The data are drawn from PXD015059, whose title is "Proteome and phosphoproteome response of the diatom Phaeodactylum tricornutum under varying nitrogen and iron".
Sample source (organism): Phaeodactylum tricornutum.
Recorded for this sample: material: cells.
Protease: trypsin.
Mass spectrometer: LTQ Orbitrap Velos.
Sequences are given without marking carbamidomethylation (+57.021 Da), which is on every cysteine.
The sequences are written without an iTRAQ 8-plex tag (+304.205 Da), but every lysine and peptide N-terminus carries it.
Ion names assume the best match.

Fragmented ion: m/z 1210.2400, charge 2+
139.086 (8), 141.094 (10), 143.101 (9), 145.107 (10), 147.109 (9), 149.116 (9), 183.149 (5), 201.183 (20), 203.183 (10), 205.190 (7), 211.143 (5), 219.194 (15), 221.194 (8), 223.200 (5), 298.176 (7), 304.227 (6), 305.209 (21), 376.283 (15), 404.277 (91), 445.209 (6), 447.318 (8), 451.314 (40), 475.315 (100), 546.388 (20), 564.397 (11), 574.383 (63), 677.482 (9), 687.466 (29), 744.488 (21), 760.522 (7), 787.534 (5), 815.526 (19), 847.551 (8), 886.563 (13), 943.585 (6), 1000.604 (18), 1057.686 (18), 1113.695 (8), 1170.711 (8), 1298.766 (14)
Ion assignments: 451.314: y1, 564.397: y2, 677.482: y3, 404.277: b1, 475.315: b2, 574.383: b3, 687.466: b4, 744.488: b5, 815.526: b6, 886.563: b7, 943.585: b8, 1000.604: b9, 1113.695: b10, 1170.711: b11, 1298.766: b12, 760.522: y4-CH4SO, 847.551: y5-CH4SO, 1057.686: y7-CH4SO, 376.283: a1, 447.318: a2, 546.388: a3, 787.534: a6, 183.149: int(PL-CO), 211.143: int(PL), 298.176: int(PLS), 445.209: int(PLSM[Oxidation]), 305.209: tag ion
Possible peptides:
#1 VAVLGAAGGIGQPLSM[Oxidation]LLK, probability 0.99
Molecular formula: C95[13C]14H191N27[15N]2O29S | Bond coverage: 15 of 18 | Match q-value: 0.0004 | Precursor neutral mass: 2418.465 Da | Order not fixed by the main ion series: P13-M16